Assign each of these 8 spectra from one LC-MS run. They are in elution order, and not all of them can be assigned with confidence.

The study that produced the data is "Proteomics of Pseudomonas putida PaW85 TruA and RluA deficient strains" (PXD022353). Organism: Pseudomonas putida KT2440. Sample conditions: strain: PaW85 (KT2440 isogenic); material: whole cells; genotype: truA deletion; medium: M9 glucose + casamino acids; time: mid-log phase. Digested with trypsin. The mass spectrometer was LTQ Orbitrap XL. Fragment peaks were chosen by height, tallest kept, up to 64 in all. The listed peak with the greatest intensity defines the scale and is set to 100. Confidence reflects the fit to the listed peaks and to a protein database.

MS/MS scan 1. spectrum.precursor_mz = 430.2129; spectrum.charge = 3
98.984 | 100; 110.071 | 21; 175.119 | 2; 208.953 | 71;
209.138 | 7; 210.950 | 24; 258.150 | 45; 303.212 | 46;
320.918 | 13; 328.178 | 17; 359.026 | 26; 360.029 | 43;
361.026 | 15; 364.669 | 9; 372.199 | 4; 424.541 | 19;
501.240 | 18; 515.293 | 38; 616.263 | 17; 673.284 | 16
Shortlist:
1. RTNEDGTPDKR, very high
Matched peaks: 175.119: y1 | 258.150: y4++ | 303.212: y2 | 328.178: y6-H2O++ | 372.199: b3 | 424.541: precursor-NH3+++ | 501.240: b4 | 515.293: y4 | 616.263: b5 | 673.284: b6

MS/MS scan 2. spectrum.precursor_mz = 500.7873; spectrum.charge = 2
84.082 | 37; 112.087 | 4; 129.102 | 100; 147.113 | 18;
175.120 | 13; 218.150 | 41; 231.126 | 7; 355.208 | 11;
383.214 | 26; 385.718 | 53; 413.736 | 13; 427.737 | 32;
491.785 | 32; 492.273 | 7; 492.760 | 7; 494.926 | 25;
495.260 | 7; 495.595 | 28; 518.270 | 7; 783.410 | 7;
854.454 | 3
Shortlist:
1. FVRDKHAK, very high
Matched peaks: 84.082: imm(K-NH3) | 112.087: imm(R-NH3) | 129.102: y1-H2O | 147.113: y1 | 218.150: y2 | 355.208: y3 | 383.214: b6-H2O++ | 427.737: b7++ | 491.785: precursor-H2O++ | 492.273: precursor-NH3++ | 518.270: b4 | 783.410: b6 | 854.454: b7

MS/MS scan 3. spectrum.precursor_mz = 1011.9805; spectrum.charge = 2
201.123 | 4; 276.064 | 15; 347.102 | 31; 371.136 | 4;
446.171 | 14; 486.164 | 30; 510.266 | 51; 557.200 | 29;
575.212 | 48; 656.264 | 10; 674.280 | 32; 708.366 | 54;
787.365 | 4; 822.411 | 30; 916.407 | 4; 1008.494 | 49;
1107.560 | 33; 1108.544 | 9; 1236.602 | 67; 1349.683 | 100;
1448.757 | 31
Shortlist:
1. EVC[Carbamidomethyl]DAVIEVWNPTPEHK, very high
Matched peaks: 201.123: a2 | 276.064: int. C[Carbamidomethyl]D | 347.102: int. C[Carbamidomethyl]DA | 371.136: b3-H2O | 446.171: int. VC[Carbamidomethyl]DA | 486.164: b4-H2O | 510.266: y4 | 557.200: b5-H2O | 575.212: b5 | 656.264: b6-H2O | 674.280: b6 | 708.366: y6 | 787.365: b7 | 822.411: y7 | 916.407: b8 | 1008.494: y8 | 1107.560: y9 | 1236.602: y10 | 1349.683: y11 | 1448.757: y12

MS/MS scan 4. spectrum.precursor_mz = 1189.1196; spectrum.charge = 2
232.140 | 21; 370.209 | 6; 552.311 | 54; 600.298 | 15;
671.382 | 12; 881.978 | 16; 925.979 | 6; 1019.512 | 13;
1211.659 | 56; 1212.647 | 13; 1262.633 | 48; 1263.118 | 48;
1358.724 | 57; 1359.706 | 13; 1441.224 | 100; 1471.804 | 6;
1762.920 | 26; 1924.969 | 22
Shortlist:
1. AEDIVSPGHIFPLMAQPGGTLAR, low
Matched peaks: 671.382: y7 | 881.978: y17++ | 1019.512: b10 | 1211.659: y12 | 1358.724: y13 | 1471.804: y14

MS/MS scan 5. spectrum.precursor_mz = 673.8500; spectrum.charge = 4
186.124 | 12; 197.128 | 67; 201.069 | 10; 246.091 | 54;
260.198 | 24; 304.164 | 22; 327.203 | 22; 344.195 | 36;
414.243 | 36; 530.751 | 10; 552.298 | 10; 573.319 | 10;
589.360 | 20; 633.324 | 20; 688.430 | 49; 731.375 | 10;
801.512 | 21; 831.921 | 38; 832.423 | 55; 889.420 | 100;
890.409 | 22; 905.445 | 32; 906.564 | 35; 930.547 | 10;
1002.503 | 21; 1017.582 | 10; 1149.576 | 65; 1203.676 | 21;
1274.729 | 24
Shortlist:
1. MNAEVGGHLMAGHIATTAEIVELSIK, high
Matched peaks: 246.091: b2 | 260.198: y2 | 589.360: y5 | 688.430: y6 | 801.512: y7 | 930.547: y8 | 1203.676: y11 | 1274.729: y12

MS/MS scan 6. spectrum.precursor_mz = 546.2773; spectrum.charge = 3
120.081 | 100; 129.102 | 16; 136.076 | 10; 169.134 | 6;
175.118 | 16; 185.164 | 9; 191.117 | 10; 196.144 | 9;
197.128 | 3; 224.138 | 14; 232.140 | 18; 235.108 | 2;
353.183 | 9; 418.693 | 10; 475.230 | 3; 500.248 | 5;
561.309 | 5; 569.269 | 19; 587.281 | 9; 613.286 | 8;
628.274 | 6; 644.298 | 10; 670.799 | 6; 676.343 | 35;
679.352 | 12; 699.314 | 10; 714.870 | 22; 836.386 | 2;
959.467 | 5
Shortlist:
1. RGEIGYC[Carbamidomethyl]LASAVQGR, high
Matched peaks: 136.076: imm(Y) | 175.118: y1 | 232.140: y2 | 418.693: b7++ | 475.230: b8++ | 676.343: b6 | 836.386: b7

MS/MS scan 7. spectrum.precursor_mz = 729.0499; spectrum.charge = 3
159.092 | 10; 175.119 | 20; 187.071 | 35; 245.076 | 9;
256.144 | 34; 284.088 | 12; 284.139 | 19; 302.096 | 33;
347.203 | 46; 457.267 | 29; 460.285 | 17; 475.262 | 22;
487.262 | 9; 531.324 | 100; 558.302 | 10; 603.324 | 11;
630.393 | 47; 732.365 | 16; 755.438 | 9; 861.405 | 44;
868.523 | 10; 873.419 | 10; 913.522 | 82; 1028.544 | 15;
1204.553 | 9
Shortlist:
1. IGKEIDVLIDEVEEQGSVGR, high
Matched peaks: 175.119: y1 | 475.262: y5 | 603.324: y6 | 732.365: y7 | 755.438: b7 | 861.405: y8 | 868.523: b8 | 1204.553: y11

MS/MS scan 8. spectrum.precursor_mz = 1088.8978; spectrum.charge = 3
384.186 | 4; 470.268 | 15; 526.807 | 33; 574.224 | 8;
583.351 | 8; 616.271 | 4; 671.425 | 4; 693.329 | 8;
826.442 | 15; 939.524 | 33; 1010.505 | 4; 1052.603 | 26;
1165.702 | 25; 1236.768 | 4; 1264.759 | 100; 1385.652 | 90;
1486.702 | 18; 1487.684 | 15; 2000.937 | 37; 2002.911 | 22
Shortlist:
1. RLALDGAELILVPTANMTPYDFTC[Carbamidomethyl]QVTVR, high
Matched peaks: 384.186: int. PTAN | 470.268: b9++ | 526.807: b10++ | 583.351: b11++ | 693.329: y11++ | 826.442: b8 | 939.524: b9 | 1010.505: y8 | 1052.603: b10 | 1165.702: b11 | 1236.768: a12 | 1264.759: b12 | 1385.652: y11 | 1486.702: y12 | 2000.937: y17